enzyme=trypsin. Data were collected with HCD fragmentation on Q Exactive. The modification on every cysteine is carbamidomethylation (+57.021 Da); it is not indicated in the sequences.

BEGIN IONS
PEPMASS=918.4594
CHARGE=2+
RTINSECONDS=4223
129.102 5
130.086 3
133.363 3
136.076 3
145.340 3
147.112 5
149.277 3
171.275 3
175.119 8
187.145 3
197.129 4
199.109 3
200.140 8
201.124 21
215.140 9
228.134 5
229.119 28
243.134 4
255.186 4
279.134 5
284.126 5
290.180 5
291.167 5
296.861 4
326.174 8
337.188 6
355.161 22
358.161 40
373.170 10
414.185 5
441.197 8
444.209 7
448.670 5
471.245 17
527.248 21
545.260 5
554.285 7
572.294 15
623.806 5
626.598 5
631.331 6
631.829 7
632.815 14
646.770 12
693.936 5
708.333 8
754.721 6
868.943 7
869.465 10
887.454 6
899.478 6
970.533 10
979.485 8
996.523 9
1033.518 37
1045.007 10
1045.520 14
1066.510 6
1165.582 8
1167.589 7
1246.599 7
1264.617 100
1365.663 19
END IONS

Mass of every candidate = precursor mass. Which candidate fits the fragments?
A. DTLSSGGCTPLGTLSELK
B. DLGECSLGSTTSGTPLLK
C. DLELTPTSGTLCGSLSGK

The answer is DLELTPTSGTLCGSLSGK, option C. A count of matched b and y ions gives 1 for A, 2 for B and 12 for C.

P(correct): 99%
Annotation:
y1 147.11
y3 291.17
y7 708.33
y10 979.49
y11 1066.51
y13 1264.62
y13(2+) 632.82
y14 1365.66
b2 229.12
b3 358.16
b4 471.25
b5 572.29
y1-H2O 129.10
y1-NH3 130.09
y13-H2O 1246.60
y13-H2O(2+) 623.81
b5-H2O 554.29
a2 201.12
int. LT-CO 187.15
int. LT-H2O 197.13
int. TP 199.11
int. LT 215.14
int. LE 243.13
int. PTSGT 444.21